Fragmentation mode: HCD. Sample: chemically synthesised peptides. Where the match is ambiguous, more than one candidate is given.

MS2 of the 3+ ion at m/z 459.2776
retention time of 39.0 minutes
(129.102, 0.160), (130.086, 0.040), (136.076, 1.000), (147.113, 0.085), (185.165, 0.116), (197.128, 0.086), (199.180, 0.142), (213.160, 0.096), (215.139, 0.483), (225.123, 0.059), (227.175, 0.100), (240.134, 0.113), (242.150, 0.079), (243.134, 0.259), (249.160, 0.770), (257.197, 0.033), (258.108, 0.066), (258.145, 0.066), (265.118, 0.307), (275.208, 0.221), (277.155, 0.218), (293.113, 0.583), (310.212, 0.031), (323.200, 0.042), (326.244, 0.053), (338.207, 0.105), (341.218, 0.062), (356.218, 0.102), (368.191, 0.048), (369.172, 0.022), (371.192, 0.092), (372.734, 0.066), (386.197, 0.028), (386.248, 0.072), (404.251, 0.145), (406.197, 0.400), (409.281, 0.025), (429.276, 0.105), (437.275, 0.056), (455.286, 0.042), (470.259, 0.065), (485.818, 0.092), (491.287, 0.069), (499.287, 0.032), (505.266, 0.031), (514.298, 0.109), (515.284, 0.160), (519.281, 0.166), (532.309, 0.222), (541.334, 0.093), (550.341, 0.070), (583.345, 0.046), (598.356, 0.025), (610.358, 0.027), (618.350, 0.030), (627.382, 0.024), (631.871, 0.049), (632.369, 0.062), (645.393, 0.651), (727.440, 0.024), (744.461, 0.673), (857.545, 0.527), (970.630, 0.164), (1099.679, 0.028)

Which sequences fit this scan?
  LYEIIVLQEKK [0.99]

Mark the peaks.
[(129.10, "y1-H2O"), (130.09, "y1-NH3"), (136.08, "immonium Y"), (147.11, "y1"), (185.17, "int IV-CO"), (199.18, "int II-CO"), (213.16, "int IV"), (215.14, "int EI-CO"), (225.12, "int EI-H2O"), (227.18, "int II"), (242.15, "int LQ"), (243.13, "int EI"), (249.16, "a2"), (257.20, "y2-H2O"), (258.11, "int QE"), (258.15, "y4-NH3++"), (265.12, "int YE-CO"), (275.21, "y2"), (277.16, "b2"), (293.11, "int YE"), (323.20, "y5++"), (326.24, "int IIV"), (338.21, "int EII-H2O"), (341.22, "int VLQ"), (356.22, "int EII"), (371.19, "int LQE"), (372.73, "y6++"), (404.25, "y3"), (406.20, "b3"), (429.28, "y7++"), (455.29, "int EIIV"), (470.26, "int VLQE"), (485.82, "y8++"), (491.29, "a4"), (499.29, "int LQEK"), (514.30, "y4-H2O"), (515.28, "y4-NH3"), (519.28, "b4"), (532.31, "y4"), (541.33, "y9-H2O++"), (550.34, "y9++"), (627.38, "y5-H2O"), (631.87, "y10++"), (632.37, "b5"), (645.39, "y5"), (727.44, "y6-NH3"), (744.46, "y6"), (857.55, "y7"), (970.63, "y8"), (1099.68, "y9")]

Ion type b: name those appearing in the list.
b2, b3, b4 and b5.

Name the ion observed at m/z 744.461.
Ion y6 is the peak at m/z 744.461: the last 6 residues (VLQEKK), charge 1+.

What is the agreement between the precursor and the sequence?
The computed m/z is 459.2780; the error is therefore -0.9 ppm.